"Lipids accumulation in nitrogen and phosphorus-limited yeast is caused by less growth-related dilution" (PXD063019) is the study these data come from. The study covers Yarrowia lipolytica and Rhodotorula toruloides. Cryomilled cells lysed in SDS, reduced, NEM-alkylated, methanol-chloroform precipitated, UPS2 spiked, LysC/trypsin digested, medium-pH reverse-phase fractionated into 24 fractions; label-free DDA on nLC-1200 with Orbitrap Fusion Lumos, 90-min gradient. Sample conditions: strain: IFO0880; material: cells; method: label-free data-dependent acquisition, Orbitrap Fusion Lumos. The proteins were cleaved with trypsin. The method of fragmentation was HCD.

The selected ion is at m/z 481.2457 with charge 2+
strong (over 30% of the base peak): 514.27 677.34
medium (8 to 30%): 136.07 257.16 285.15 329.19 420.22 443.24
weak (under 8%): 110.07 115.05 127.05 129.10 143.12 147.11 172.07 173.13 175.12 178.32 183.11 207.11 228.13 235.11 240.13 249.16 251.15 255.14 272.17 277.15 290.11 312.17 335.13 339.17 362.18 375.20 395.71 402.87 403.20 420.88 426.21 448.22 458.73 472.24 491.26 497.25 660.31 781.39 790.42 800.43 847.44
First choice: GGGLYANGPR, 99%
Mods: none
Formula: C41H64N14O13
Monoisotopic mass: 960.4777 Da
Share of listed intensity explained: 88%
Bond coverage: 8 of 9
Precursor neutral mass: 960.477 Da
Stretches of unproven order: none
Explained peaks: b(2) = 115.05; imm(Y) = 136.07; b(3) = 172.07; y(1) = 175.12; internal-YA-CO = 207.11; internal-GGL = 228.13; internal-YA = 235.11; internal-LY-CO = 249.16; y(2)-NH3 = 255.14; a(4) = 257.16; y(2) = 272.17; internal-LY = 277.15; b(4) = 285.15; y(3)-NH3 = 312.17; y(3) = 329.19; y(6)++ = 339.17; y(7)++ = 395.71; a(5) = 420.22; y(4)-NH3 = 426.21; y(4) = 443.24; b(5) = 448.22; parent-H2O++ = 472.24; y(5)-NH3 = 497.25; y(5) = 514.27; y(6)-NH3 = 660.31; y(6) = 677.34; y(7) = 790.42; y(8) = 847.44